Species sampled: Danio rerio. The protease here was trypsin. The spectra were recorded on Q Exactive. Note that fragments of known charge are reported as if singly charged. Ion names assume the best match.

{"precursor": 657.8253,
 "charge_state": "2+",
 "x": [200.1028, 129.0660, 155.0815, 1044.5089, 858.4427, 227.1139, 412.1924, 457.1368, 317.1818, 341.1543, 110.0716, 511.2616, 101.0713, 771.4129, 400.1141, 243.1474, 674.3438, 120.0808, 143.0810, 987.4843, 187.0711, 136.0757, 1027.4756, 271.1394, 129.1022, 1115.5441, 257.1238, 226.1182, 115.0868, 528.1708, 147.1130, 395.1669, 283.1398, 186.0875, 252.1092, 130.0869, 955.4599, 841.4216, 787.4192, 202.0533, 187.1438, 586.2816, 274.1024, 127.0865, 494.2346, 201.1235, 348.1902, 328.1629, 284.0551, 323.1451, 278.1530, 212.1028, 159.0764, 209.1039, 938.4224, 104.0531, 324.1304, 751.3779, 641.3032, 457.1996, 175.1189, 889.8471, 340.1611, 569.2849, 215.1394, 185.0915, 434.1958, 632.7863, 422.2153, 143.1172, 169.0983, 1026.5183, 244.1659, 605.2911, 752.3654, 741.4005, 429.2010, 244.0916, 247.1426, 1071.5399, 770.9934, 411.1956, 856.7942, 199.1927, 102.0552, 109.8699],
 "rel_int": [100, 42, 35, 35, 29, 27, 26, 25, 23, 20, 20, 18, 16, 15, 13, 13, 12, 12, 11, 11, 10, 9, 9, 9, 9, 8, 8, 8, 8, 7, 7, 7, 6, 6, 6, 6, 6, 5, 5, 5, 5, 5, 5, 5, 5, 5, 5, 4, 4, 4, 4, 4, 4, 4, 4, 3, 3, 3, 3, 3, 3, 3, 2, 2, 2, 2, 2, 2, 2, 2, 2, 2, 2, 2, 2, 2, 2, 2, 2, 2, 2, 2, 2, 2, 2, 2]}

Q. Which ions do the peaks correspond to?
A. 101.0713 [a2], 102.0552 [Imm-E], 110.0716 [Imm-H], 115.0868 [AA-CO internal], 120.0808 [Imm-F], 129.0660 [b2], 143.0810 [AA internal], 159.0764 [GE-CO internal], 186.0875 [AN internal], 187.0711 [GE internal], 200.1028 [b3], 201.1235 [SL internal], 209.1039 [y2-H2O], 227.1139 [y2], 247.1426 [FV internal], 252.1092 [NH internal], 271.1394 [b4], 274.1024 [GES internal], 323.1451 [y3-H2O], 324.1304 [y3-NH3], 328.1629 [b5], 341.1543 [y3], 348.1902 [SLF internal], 395.1669 [y4-NH3], 412.1924 [y4], 422.2153 [VANH internal], 457.1996 [b6], 494.2346 [y5-NH3], 511.2616 [y5], 641.3032 [y6-NH3], 771.4129 [y7], 841.4216 [y8-NH3], 858.4427 [y8], 987.4843 [y9], 1027.4756 [y10-NH3], 1044.5089 [y10], 1115.5441 [y11]

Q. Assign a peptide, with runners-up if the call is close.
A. GAAAGESLFVANHA 0.99